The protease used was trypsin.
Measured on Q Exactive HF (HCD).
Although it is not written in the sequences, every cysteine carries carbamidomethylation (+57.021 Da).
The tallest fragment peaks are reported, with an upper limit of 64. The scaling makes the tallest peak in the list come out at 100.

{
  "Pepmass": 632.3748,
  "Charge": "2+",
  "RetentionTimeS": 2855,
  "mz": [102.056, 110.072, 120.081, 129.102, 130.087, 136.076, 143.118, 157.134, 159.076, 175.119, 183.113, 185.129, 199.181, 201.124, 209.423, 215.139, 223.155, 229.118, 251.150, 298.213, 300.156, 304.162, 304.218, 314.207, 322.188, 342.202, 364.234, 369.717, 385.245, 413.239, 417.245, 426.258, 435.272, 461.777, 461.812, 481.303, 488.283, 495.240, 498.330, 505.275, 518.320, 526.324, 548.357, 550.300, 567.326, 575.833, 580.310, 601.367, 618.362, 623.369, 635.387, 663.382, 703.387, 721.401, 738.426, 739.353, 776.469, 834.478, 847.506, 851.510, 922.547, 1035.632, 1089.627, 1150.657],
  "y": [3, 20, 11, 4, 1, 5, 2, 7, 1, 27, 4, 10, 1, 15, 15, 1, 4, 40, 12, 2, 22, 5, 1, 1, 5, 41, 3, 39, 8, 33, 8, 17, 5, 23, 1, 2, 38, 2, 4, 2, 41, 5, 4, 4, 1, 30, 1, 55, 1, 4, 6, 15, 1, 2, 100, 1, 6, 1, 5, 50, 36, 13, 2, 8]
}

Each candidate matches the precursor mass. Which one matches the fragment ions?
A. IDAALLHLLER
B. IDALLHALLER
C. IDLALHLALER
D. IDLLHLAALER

Answer: C
How many b and y ions does each candidate match? 11 for A, 19 for B, 23 for C and 15 for D.

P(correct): 99%
Assignments: 102.06 -> E immonium, 110.07 -> H immonium, 157.13 -> int LA-CO, 175.12 -> y1+, 185.13 -> int LA, 201.12 -> a2+, 223.16 -> int LH-CO, 229.12 -> b2+, 251.15 -> int LH, 298.21 -> int LAL, 300.16 -> int DLA, 304.16 -> y2+, 314.21 -> a3+, 322.19 -> int ALH, 342.20 -> b3+, 364.23 -> int LHL, 369.72 -> y6++, 385.25 -> a4+, 413.24 -> b4+, 417.25 -> y3+, 426.26 -> y7++, 435.27 -> int LALH, 461.78 -> y8++, 488.28 -> y4+, 498.33 -> a5+, 518.32 -> y9++, 526.32 -> b5+, 575.83 -> y10++, 601.37 -> y5+, 623.37 -> precursor-H2O++, 635.39 -> a6+, 663.38 -> b6+, 721.40 -> y6-NH3+, 738.43 -> y6+, 776.47 -> b7+, 834.48 -> y7-NH3+, 847.51 -> b8+, 851.51 -> y7+, 922.55 -> y8+, 1035.63 -> y9+, 1089.63 -> b10+, 1150.66 -> y10+